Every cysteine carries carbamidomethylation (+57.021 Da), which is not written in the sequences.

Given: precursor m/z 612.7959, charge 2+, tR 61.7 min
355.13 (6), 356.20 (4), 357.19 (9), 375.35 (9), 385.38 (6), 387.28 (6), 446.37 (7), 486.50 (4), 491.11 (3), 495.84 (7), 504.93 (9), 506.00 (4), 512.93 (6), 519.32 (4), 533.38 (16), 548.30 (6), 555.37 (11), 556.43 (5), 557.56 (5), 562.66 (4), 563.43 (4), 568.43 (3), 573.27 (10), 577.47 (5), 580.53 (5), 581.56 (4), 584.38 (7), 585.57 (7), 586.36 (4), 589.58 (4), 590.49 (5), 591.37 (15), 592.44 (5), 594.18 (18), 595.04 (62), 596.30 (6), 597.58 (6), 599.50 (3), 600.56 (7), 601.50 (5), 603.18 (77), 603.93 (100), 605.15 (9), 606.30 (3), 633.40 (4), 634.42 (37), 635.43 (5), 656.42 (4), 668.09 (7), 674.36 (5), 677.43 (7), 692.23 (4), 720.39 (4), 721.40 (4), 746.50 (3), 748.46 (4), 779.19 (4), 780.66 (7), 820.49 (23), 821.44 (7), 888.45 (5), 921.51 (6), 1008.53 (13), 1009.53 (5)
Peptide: TDSTWTSASLR (99%)
Formula: C51H81N15O20
Precursor mass error: -0.8 ppm
Explained intensity: 43%
Fragment matches:
- 375.35: y3+
- 446.37: y4+
- 533.38: y5+
- 634.42: y6+
- 820.49: y7+
- 921.51: y8+
- 1008.53: y9+
- 504.93: y9++
- 591.37: b5+
- 357.19: y3-H2O+
- 387.28: b4-H2O+
- 573.27: b5-H2O+
- 674.36: b6-H2O+
- 603.93: precursor-H2O++
- 592.44: b5+ M+1
- 635.43: y6+ M+1
- 821.44: y7+ M+1
- 1009.53: y9+ M+1

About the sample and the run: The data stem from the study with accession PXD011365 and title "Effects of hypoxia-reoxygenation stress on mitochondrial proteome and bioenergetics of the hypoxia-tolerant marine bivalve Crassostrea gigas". Origin (species): Magallana gigas. Conditions of this sample: material: gill mitochondria; extract: phosphoprotein-enriched mitochondrial proteins. Proteolytic enzyme: trypsin. The method of fragmentation was CID. Fragment m/z values are accurate only to about 0.5.